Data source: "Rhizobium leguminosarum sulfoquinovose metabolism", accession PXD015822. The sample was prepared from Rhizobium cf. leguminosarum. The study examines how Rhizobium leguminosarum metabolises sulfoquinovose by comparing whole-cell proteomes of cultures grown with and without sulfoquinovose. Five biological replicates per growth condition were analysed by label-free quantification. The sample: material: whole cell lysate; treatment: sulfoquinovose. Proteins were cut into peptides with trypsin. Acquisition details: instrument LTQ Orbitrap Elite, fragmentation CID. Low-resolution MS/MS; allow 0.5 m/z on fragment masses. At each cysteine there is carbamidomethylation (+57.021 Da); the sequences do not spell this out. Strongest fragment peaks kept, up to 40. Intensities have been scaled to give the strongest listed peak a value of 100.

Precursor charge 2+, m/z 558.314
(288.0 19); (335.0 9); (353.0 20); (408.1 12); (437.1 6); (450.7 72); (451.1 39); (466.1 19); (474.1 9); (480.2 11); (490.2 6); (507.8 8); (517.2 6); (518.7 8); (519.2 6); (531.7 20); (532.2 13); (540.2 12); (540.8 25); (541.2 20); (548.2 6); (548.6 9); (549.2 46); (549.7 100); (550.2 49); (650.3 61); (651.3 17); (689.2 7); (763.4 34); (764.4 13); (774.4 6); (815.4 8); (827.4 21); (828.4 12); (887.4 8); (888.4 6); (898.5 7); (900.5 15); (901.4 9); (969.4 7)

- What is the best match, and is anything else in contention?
  TNHIGIYVAK
Match confidence: very likely

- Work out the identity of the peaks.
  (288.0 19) ?; (335.0 9) b3-H2O; (353.0 20) b3; (408.1 12) ?; (437.1 6) ?; (450.7 72) y8^2; (451.1 39) ?; (466.1 19) b4; (474.1 9) ?; (480.2 11) y4; (490.2 6) ?; (507.8 8) y9^2; (517.2 6) ?; (518.7 8) ?; (519.2 6) ?; (531.7 20) ?; (532.2 13) ?; (540.2 12) ?; (540.8 25) ?; (541.2 20) ?; (548.2 6) ?; (548.6 9) ?; (549.2 46) precursor-H2O^2; (549.7 100) ?; (550.2 49) precursor-NH3^2; (650.3 61) y6; (651.3 17) y6 13C; (689.2 7) ?; (763.4 34) y7; (764.4 13) y7 13C; (774.4 6) ?; (815.4 8) ?; (827.4 21) ?; (828.4 12) ?; (887.4 8) ?; (888.4 6) ?; (898.5 7) b8; (900.5 15) y8; (901.4 9) y8 13C; (969.4 7) b9

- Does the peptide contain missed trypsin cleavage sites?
  The peptide contains none.

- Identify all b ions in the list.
  b3, b4, b8 and b9.